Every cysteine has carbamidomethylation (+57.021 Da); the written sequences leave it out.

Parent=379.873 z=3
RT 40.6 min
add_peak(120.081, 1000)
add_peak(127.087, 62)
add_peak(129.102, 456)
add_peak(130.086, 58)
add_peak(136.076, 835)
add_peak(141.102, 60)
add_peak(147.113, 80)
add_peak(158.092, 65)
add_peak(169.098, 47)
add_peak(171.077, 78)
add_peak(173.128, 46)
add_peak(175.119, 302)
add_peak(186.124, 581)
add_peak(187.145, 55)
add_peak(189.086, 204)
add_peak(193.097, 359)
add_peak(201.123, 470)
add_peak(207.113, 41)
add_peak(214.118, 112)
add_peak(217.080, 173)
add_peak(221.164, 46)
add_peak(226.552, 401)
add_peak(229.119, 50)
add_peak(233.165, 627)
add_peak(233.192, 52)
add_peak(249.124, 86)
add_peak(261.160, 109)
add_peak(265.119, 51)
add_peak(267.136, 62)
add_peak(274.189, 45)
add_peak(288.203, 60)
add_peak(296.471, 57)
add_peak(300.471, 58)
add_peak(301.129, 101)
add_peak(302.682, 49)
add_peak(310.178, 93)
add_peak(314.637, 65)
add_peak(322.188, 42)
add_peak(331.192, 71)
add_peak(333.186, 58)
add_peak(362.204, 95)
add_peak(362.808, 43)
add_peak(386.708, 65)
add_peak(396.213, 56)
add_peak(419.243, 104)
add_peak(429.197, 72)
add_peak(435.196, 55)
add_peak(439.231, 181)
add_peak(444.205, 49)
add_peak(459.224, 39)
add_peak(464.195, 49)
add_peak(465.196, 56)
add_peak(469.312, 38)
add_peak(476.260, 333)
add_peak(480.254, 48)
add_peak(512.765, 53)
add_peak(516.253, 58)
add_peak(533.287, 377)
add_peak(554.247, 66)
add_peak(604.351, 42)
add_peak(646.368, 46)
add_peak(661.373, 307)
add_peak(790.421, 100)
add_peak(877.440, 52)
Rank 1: LFSEGKGPFR, 0.99
Chemical formula: C53H80N14O14
Matched intensity: 36%
From protein: Urocanate hydratase (hutU, A0ABX5QSJ1)
Location: 346-355
Neutral mass: 1136.597 Da
Residues whose order the peaks leave open: none
Annotated peaks:
immonium F 120.081
a2 233.165
y4 476.260
y6 661.373
y1 175.119
y8++ 439.231
b2 261.160
y3 419.243
y7 790.421
y6++ 331.192
y7-H2O++ 386.708
y1-NH3 158.092
y9++ 512.765
y5++ 302.682
y5 604.351
y2 322.188
b4-H2O 459.224

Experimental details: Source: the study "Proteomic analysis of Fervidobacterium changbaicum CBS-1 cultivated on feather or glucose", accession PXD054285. Sample organism: Fervidobacterium changbaicum. Experimental condition: strain: CBS-1; genome: CP026721. Digestion protease: trypsin. Instrument for these spectra: Orbitrap Exploris 480.